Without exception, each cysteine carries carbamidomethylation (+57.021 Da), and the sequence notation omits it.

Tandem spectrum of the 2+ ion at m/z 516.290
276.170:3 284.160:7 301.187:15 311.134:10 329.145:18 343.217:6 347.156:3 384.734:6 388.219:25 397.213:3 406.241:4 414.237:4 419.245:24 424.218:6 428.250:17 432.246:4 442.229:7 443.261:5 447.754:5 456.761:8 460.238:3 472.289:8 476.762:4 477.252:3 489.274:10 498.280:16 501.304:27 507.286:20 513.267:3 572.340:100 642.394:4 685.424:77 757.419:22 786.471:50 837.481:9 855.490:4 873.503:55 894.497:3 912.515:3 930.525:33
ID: TGSTLALSGPK 99%
Formula: C44H78N12O16
Explained intensity: 78%
Organism: Myxococcus xanthus
Measured neutral mass: 1030.565 Da
Order not fixed by the main ion series: G9-K11
Matched peaks:
m/z 301.187: y3
m/z 388.219: y4
m/z 501.304: y5
m/z 572.340: y6
m/z 685.424: y7
m/z 343.217: y7++
m/z 786.471: y8
m/z 873.503: y9
m/z 930.525: y10
m/z 347.156: b4
m/z 460.238: b5
m/z 284.160: y3-NH3
m/z 384.734: y8-H2O++
m/z 855.490: y9-H2O
m/z 428.250: y9-H2O++
m/z 912.515: y10-H2O
m/z 456.761: y10-H2O++
m/z 329.145: b4-H2O
m/z 442.229: b5-H2O
m/z 513.267: b6-H2O
m/z 432.246: a5
m/z 507.286: prec-H2O++

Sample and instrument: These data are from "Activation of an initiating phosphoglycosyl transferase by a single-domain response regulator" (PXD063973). Sample species: Myxococcus xanthus DK 1622. Experimental condition: strain: DK1622 background; material: cells. Peptides were produced with trypsin as the protease. MS/MS on Orbitrap Exploris 480, fragmentation by HCD.